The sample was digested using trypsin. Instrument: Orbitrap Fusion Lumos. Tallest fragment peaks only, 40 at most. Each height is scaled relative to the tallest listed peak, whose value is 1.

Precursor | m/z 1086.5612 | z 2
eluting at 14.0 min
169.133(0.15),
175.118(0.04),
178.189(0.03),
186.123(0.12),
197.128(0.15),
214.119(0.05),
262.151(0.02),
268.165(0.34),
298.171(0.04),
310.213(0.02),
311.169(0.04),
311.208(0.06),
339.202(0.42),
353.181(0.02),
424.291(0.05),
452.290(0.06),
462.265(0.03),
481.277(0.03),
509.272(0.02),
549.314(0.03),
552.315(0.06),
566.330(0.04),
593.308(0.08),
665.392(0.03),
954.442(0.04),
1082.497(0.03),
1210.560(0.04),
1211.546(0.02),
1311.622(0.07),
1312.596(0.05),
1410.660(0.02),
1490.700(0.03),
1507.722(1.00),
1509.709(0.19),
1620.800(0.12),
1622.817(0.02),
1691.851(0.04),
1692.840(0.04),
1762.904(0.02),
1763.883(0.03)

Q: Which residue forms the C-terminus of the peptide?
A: R (arginine).

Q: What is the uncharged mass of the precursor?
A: Using (m/z − 1.00728) × 2, the mass is 2171.108 Da.

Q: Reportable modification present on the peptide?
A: Negative.

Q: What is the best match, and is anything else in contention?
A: NVPVAALPVTQQMTEMSISR
Estimated confidence: 0.99
Alternative assignments: nothing close

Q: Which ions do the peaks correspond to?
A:
- 175.118: y1
- 262.151: y2
- 462.265: y4
- 593.308: y5
- 954.442: y8
- 1082.497: y9
- 1210.560: y10
- 1311.622: y11
- 1410.660: y12
- 1507.722: y13
- 1620.800: y14
- 1691.851: y15
- 1762.904: y16
- 214.119: b2
- 311.169: b3
- 481.277: b5
- 552.315: b6
- 665.392: b7
- 1490.700: y13-NH3
- 1692.840: b16-H2O
- 186.123: a2
- 169.133: int VP-CO
- 197.128: int VP
- 268.165: int PVA
- 310.213: int LPV
- 339.202: int PVAA
- 452.290: int PVAAL

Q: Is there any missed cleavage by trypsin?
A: The peptide contains none.

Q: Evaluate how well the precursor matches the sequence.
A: The computed m/z is 1086.5612; the error is therefore 0.0 ppm.